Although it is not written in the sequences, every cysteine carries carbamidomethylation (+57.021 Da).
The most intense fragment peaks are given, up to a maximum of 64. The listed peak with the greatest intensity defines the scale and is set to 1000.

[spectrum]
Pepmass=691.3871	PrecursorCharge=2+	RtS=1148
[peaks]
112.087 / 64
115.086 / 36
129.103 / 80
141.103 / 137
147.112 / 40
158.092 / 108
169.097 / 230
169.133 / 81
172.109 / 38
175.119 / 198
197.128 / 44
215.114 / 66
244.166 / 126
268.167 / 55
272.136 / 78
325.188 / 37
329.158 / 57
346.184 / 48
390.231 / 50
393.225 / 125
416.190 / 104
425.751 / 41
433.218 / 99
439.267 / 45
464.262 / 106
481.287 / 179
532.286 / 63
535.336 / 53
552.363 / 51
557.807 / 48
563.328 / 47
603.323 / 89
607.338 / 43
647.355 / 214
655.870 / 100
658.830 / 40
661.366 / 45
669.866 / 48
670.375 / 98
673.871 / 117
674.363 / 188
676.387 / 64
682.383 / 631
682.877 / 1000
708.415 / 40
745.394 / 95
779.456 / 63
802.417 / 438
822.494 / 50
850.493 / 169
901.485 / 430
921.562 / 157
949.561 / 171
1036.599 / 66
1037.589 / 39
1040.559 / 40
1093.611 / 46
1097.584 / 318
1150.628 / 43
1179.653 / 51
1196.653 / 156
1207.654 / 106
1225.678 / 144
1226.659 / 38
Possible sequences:
- APVGRVGAAAVSGGGR | very strong, 99%
Theoretical neutral mass: 1380.7586 Da
Precursor error: +0.8 ppm
Backbone bonds with an ion: 15 of 15
Neutral mass: 1380.760 Da
Order taken from the database: none
Ion assignments: 112.09 [immonium R-NH3] | 141.10 [a2] | 158.09 [y1-NH3] | 169.10 [b2] | 169.13 [internal PV-CO] | 175.12 [y1] | 197.13 [internal PV] | 215.11 [y2-NH3] | 268.17 [b3] | 272.14 [y3-NH3] | 325.19 [b4] | 329.16 [y4-NH3] | 346.18 [y4] | 390.23 [b9++] | 416.19 [y5-NH3] | 425.75 [b10++] | 433.22 [y5] | 464.26 [b5-NH3] | 481.29 [b5] | 532.29 [y6] | 557.81 [y13++] | 563.33 [b6-NH3] | 603.32 [y7] | 607.34 [y14++] | 647.36 [y15-NH3++] | 655.87 [y15++] | 674.36 [y8] | 682.38 [precursor-H2O++] | 682.88 [precursor-NH3++] | 708.42 [b8] | 745.39 [y9] | 779.46 [b9] | 802.42 [y10] | 822.49 [a10] | 850.49 [b10] | 901.49 [y11] | 921.56 [a11] | 949.56 [b11] | 1036.60 [b12] | 1040.56 [y12-NH3] | 1093.61 [b13] | 1097.58 [y13-NH3] | 1150.63 [b14] | 1196.65 [y14-NH3] | 1207.65 [b15]

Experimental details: Experimental condition: run type: standard. The technique used to fragment the peptides was HCD. Origin: chemical peptide synthesis.